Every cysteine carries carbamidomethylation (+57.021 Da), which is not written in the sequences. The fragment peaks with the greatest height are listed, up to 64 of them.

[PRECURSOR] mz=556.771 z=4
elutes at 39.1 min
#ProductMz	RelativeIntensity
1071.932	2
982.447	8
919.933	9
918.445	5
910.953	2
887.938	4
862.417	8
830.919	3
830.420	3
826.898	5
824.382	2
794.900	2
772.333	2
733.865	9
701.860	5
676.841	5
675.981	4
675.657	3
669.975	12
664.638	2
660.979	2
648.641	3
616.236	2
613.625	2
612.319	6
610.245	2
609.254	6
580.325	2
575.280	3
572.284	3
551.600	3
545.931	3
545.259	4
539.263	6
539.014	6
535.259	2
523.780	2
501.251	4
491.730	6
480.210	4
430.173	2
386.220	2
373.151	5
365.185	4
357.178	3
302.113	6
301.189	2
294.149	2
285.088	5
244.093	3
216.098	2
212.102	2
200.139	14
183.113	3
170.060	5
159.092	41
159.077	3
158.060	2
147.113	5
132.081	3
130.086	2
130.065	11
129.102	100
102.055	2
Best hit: AKWDAWNELKGTSKEDAM[Oxidation]K, 0.99
Mods: oxidation on M18
Chemical formula: C97H150N26O32S
Calculated mass: 2223.0630 Da
Cleavages seen: 15 of 18
Species: Homo sapiens
Measured neutral mass: 2223.055 Da
Stretches of unproven order: L9-K10, G11-T12, S13-K14
Ion assignments: 129.102 (y1-H2O+) | 159.092 (W immonium) | 200.139 (b2+) | 733.865 (y13++) | 919.933 (y16++) | 862.417 (y15++) | 982.447 (y9+) | 539.263 (y18++++ 13C) | 612.319 (y11++) | 609.254 (y5+) | 302.113 (internal WD) | 539.014 (y18++++) | 491.730 (y9++) | 373.151 (internal WDA) | 826.898 (y14++) | 147.113 (y1+) | 676.841 (y12++) | 701.860 (y13-CH4SO++) | 501.251 (b4+) | 545.259 (y5-CH4SO+) | 887.938 (y16-CH4SO++) | 480.210 (y4+) | 365.185 (y3+) | 159.077 (internal GT) | 244.093 (internal NE) | 575.280 (y15+++) | 830.919 (y15-CH4SO++ 13C) | 675.657 (y17+++) | 357.178 (internal NEL) | 572.284 (b5+) | 551.600 (y14+++) | 183.113 (b2-NH3+) | 830.420 (y15-CH4SO++) | 386.220 (b3+) | 294.149 (y2+) | 130.086 (y1-NH3+) | 824.382 (y7+) | 102.055 (E immonium) | 216.098 (internal NE-CO) | 613.625 (y16+++) | 794.900 (y14-CH4SO++) | 430.173 (internal WNE) | 301.189 (y3-CH4SO+)

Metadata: organism=Homo sapiens. Digested with trypsin. Precursors were fragmented using HCD.